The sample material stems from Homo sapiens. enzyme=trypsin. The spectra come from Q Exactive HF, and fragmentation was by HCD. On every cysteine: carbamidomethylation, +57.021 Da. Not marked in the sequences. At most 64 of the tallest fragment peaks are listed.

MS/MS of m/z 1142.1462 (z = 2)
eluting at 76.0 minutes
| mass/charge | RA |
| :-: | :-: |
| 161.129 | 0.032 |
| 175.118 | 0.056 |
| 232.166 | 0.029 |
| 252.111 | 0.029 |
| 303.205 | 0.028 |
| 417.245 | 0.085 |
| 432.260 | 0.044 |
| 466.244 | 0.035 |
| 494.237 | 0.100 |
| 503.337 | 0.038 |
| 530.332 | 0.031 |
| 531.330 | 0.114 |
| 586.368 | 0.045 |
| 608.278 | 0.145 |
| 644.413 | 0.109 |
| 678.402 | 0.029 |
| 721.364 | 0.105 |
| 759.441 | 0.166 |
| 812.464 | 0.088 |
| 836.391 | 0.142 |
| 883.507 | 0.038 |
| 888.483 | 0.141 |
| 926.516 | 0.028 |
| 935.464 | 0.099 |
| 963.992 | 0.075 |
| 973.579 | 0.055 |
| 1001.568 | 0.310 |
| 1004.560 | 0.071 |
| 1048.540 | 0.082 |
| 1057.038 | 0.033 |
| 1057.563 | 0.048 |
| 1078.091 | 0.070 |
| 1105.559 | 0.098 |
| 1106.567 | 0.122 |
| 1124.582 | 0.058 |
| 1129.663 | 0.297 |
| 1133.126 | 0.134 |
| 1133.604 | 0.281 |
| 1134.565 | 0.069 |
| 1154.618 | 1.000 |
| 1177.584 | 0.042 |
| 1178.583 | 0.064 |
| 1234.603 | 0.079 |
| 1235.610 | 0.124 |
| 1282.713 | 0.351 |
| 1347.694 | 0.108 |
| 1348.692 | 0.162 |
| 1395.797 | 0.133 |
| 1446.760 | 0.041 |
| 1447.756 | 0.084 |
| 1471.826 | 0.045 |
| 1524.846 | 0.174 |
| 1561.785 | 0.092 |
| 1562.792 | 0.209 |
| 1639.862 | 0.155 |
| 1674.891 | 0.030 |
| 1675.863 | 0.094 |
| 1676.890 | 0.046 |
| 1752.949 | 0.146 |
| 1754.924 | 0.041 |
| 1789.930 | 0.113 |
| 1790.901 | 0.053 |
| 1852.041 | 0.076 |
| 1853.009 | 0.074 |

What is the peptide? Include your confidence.
1. KFGVVLDEIKPSSAPELQAVR (99%)

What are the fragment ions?
y1 at 175.118, y5 at 586.368, y7 at 812.464, y8 at 883.507, y10 at 1057.563, y11 at 1154.618, y12 at 1282.713, y13 at 1395.797, y14 at 1524.846, y15 at 1639.862, y16 at 1752.949, y17++ at 926.516, y19++ at 1004.560, y20++ at 1078.091, b4 at 432.260, b5 at 531.330, b6 at 644.413, b7 at 759.441, b8 at 888.483, b9 at 1001.568, b10 at 1129.663, b14 at 1471.826, a5 at 503.337, a9 at 973.579, parent-H2O++ at 1133.126

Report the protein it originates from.
Coatomer subunit epsilon (COPE, O14579), residues 65 to 85.

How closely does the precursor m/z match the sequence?
The m/z should be 1142.1390 in theory, so the error is +6.3 ppm.

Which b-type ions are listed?
b4, b5, b6, b7, b8, b9, b10 and b14.